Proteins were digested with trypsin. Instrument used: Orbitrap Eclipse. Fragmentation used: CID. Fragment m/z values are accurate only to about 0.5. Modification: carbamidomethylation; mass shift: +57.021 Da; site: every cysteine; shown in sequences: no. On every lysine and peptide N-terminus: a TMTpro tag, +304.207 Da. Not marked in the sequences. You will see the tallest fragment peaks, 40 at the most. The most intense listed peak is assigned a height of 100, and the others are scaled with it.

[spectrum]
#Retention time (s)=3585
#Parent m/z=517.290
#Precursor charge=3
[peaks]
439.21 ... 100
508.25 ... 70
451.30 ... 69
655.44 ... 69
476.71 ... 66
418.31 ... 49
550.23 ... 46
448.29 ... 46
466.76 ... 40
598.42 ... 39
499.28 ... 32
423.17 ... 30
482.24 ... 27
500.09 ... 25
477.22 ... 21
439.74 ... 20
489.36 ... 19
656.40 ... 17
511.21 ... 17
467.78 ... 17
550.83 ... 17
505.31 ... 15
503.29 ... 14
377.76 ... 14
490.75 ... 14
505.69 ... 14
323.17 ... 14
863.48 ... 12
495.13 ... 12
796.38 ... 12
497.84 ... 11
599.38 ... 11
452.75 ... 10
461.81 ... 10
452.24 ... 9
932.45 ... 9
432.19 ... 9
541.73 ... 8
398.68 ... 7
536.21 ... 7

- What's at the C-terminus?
  K, lysine.

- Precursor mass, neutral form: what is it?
  The expression (m/z − 1.00728) × 3 evaluates to 1548.848 Da.

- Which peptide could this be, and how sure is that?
  M[+15.9949]DGATVGFK
Estimated probability: 99%

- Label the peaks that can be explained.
  y1 = 451.30; y2 = 598.42; y3 = 655.44; y4 2+ = 377.76; b5 = 796.38; b5 2+ = 398.68; b6 2+ = 448.29; b7 2+ = 476.71; b6-H2O 2+ = 439.21; b8 2+ or y8 2+ = 550.23; y2 iso1 = 599.38; y3 iso1 = 656.40

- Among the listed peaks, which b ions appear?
  b5, b6 and b7.

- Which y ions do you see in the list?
  y1, y2, y3 and y4.